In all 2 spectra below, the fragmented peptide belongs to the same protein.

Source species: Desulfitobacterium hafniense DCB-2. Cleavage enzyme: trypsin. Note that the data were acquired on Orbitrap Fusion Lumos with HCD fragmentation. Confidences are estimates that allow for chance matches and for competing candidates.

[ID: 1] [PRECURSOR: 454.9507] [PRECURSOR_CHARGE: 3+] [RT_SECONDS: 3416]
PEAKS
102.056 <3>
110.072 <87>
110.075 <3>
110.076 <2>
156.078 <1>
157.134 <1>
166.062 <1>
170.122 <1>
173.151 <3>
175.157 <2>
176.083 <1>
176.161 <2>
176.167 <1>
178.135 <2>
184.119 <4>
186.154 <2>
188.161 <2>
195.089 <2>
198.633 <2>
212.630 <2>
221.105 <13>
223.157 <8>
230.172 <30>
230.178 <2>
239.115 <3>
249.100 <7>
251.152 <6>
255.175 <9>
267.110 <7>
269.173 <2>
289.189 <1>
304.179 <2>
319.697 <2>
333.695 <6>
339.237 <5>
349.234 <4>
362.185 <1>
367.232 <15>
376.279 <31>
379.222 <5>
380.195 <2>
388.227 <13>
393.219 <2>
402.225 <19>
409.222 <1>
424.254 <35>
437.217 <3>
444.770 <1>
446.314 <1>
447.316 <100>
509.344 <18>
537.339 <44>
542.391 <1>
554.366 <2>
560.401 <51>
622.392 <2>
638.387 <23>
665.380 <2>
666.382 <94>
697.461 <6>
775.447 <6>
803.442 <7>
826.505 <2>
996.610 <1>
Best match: (tmt)-HGLEHLAK(tmt)
ID confidence: confident, 99%
Marked peaks: 376.279 [y1+], 447.316 [y2+], 560.401 [y3+], 697.461 [y4+], 349.234 [y4++], 826.505 [y5+], 996.610 [y7+], 367.232 [b1+], 184.119 [b1++], 424.254 [b2+], 212.630 [b2++], 537.339 [b3+], 269.173 [b3++], 666.382 [b4+], 333.695 [b4++], 803.442 [b5+], 402.225 [b5++], 542.391 [y3-H2O+], 393.219 [b5-H2O++], 339.237 [a1+], 509.344 [a3+], 638.387 [a4+], 775.447 [a5+], 223.157 [int. HL-CO], 239.115 [int. EH-CO], 249.100 [int. EH-H2O], 251.152 [int. HL], 267.110 [int. EH], 362.185 [int. LEH-H2O], 380.195 [int. LEH], 437.217 [int. GLEH], 102.056 [imm E], 110.072 [imm H], 230.172 [tag ion]

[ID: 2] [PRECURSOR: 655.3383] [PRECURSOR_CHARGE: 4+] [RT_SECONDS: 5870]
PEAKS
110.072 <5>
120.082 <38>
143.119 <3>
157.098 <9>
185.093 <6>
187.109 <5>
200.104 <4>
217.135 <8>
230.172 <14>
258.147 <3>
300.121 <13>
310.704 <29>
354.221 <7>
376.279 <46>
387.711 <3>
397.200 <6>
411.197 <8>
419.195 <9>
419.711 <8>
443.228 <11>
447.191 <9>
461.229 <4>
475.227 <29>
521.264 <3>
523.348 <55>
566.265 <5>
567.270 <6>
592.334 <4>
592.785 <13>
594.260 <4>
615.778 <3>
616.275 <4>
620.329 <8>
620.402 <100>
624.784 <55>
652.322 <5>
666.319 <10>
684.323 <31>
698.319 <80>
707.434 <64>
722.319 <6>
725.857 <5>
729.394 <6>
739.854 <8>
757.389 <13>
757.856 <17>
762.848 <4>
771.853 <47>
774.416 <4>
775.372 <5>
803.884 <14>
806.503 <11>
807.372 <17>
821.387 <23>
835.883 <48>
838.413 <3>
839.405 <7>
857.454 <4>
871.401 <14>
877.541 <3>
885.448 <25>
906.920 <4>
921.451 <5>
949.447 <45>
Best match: (tmt)-GM(ox)SYHQPSDFFAGAAVSPFK(tmt)
ID confidence: confident, 99%
Marked peaks: 376.279 [y1+], 523.348 [y2+], 620.402 [y3+], 310.704 [y3++], 707.434 [y4+], 354.221 [y4++], 806.503 [y5+], 877.541 [y6+], 521.264 [b3+], 684.323 [b4+], 821.387 [b5+], 411.197 [b5++], 949.447 [b6+], 475.227 [b6++], 567.270 [b8++], 624.784 [b9++], 698.319 [b10++], 771.853 [b11++], 807.372 [b12++], 835.883 [b13++], 871.401 [b14++], 906.920 [b15++], 620.329 [b4-CH4SO+], 666.319 [b4-H2O+], 757.389 [b5-CH4SO+], 885.448 [b6-CH4SO+], 615.778 [b9-H2O++], 616.275 [b9-NH3++], 762.848 [b11-H2O++], 921.451 [a6+], 157.098 [int. PS-CO], 185.093 [int. PS], 187.109 [int. VS], 200.104 [int. AGA], 258.147 [int. AVS], 300.121 [int. PSD], 447.191 [int. PSDF], 594.260 [int. PSDFF], 110.072 [imm H], 120.082 [imm F], 230.172 [tag ion]

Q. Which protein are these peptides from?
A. Methylenetetrahydrofolate reductase (Dhaf_0077, B8FY41).

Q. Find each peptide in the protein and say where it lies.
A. GMSYHQPSDFFAGAAVSPFK (153-172), HGLEHLAK (396-403).

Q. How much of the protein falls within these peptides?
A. 5% (28 of 523 residues).